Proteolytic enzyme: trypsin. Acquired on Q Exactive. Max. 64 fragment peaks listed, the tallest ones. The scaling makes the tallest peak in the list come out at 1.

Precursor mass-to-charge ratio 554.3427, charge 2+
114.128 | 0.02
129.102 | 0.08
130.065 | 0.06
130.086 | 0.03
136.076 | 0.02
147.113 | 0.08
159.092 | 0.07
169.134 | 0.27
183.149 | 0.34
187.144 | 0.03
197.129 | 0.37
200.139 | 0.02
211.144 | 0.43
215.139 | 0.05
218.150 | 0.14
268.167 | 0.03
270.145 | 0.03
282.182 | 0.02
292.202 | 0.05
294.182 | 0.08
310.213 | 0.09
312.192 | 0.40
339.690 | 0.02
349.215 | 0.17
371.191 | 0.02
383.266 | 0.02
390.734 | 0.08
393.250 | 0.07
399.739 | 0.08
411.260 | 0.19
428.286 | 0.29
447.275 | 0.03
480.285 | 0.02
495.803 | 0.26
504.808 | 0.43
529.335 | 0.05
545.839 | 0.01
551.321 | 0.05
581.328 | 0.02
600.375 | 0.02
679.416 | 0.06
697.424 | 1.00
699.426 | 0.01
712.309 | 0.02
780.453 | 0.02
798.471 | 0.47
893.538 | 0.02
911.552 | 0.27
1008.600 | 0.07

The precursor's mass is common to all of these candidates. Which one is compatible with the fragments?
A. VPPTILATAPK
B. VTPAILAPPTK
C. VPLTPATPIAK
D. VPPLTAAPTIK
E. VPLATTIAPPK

The peptide is VPLTPATPIAK (C).

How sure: very high
Interpreted peaks: y1-H2O = 129.102, y1-NH3 = 130.086, y1 = 147.113, a2 = 169.134, int. PL-CO = 183.149, int. LT-CO = 187.144, b2 = 197.129, y2-H2O = 200.139, int. PL = 211.144, int. LT = 215.139, y2 = 218.150, int. TPA = 270.145, int. PIA = 282.182, b3-H2O = 292.202, int. PLT-H2O = 294.182, b3 = 310.213, int. PLT = 312.192, y7++ = 349.215, int. TPAT = 371.191, a4 = 383.266, y8-H2O++ = 390.734, b4-H2O = 393.250, y8++ = 399.739, b4 = 411.260, y4 = 428.286, y9-H2O++ = 447.275, int. PLTPA = 480.285, y10-H2O++ = 495.803, y10++ = 504.808, y5 = 529.335, int. PATPIA = 551.321, int. PLTPAT = 581.328, y6 = 600.375, y7-H2O = 679.416, y7 = 697.424, y8-H2O = 780.453, y8 = 798.471, y9-H2O = 893.538, y9 = 911.552, y10 = 1008.600